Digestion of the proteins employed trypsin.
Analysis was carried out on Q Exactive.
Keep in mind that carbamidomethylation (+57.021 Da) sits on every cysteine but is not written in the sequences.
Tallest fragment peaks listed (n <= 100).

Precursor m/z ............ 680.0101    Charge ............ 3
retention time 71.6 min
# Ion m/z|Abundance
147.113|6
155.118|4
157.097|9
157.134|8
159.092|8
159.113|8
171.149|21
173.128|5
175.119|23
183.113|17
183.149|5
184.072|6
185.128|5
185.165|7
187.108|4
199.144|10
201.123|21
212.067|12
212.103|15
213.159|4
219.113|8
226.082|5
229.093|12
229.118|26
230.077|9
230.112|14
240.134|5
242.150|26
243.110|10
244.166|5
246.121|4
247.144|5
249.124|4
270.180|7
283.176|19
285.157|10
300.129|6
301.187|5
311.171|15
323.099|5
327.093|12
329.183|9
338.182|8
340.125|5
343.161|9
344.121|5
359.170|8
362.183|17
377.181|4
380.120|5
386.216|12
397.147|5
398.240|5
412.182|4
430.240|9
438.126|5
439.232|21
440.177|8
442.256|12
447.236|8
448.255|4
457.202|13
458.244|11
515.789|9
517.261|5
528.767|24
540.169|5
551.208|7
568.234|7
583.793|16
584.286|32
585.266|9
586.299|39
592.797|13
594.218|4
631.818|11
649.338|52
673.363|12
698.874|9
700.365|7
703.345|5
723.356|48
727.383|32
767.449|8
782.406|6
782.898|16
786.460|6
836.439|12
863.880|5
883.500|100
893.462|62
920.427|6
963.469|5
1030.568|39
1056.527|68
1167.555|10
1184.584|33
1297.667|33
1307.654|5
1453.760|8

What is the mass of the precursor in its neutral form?
From (m/z − 1.00728) × 3 we get 2037.008 Da.

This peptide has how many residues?
17 residues long.

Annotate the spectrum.
175.119 is y1 +R | 338.182 is y2 +Y | 439.232 is y3 +T | 586.299 is y4 +F | 723.356 is y5 +H | 362.183 is y5++ | 836.439 is y6 +L | 893.462 is y7 +G | 447.236 is y7++ | 1056.527 is y8 +Y | 528.767 is y8++ | 1184.584 is y9 +Q | 592.797 is y9++ | 1297.667 is y10 +L | 649.338 is y10++ | 698.874 is y11++ +V | 1453.760 is y12 +G | 727.383 is y12++ | 229.118 is b2 +LD | 343.161 is b3 +N | 457.202 is b4 +N | 585.266 is b5 +Q | 1167.555 is y9-NH3 | 583.793 is y9-H2O++ | 584.286 is y9-NH3++ | 782.406 is y13-H2O++ | 782.898 is y13-NH3++ | 440.177 is b4-NH3 | 568.234 is b5-NH3 | 201.123 is a2 | 157.097 is int. GV | 185.165 is int. VL-CO | 213.159 is int. VL | 229.093 is int. NN | 230.077 is int. DN | 242.150 is int. LQ | 243.110 is int. NQ | 249.124 is int. FT | 270.180 is int. GVL | 285.157 is int. QGV | 300.129 is int. NQG | 344.121 is int. DNN | 398.240 is int. QGVL

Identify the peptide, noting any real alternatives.
LDNNQGVLQYGLHFTYR, 0.99
Probable co-eluting peptide: AGTVFPLANEALR [z=2] - 230.112 is b3 | 329.183 is b4 | 673.363 is y6 | 883.500 is y8 | 1030.568 is y9